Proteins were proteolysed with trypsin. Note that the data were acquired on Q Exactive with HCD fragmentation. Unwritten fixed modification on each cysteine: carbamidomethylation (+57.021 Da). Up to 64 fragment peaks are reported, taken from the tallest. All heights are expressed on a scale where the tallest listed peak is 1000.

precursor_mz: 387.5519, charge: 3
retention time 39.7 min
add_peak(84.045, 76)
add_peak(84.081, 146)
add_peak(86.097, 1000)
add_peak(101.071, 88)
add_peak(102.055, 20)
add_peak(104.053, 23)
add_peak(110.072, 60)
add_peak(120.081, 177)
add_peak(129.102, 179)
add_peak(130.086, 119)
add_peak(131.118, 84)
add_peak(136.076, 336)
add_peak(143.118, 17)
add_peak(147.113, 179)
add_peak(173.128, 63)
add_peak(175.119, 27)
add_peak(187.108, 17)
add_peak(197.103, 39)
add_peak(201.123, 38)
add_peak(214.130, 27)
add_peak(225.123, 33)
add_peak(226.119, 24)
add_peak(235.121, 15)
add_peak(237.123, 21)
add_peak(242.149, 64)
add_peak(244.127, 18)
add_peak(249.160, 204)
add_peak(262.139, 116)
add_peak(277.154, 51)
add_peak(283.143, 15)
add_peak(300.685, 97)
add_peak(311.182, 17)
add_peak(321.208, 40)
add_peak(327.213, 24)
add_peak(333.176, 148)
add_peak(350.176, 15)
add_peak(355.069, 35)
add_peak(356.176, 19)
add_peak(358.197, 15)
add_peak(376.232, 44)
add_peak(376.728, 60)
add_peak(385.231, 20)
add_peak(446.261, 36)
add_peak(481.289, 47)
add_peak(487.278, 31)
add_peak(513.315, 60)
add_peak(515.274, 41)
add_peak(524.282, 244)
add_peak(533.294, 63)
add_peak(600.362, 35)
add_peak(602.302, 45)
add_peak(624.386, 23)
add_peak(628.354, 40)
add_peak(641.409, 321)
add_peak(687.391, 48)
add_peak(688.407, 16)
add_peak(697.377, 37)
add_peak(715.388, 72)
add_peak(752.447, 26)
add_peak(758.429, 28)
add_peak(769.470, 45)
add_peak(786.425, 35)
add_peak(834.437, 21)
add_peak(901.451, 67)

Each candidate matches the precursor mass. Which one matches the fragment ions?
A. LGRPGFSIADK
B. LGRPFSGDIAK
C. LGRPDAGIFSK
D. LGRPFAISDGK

A
b and y ions with a match: 12 for A, 7 for B, 4 for C and 4 for D.

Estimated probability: 99%
Peaks accounted for: 147.113 is y1 | 262.139 is y2 | 333.176 is y3 | 446.261 is y4 | 533.294 is y5 | 834.437 is y8 | 524.282 is y10++ | 327.213 is b3 | 481.289 is b5 | 628.354 is b6 | 715.388 is b7 | 358.197 is b7++ | 129.102 is y1-H2O | 130.086 is y1-NH3 | 244.127 is y2-H2O | 697.377 is b7-H2O | 143.118 is a2 | 600.362 is a6 | 687.391 is a7 | 173.128 is int(SI-CO) | 201.123 is int(SI) | 214.130 is int(GR) | 311.182 is int(GRP) | 84.081 is imm K-NH3 | 86.097 is imm L/I | 120.081 is imm F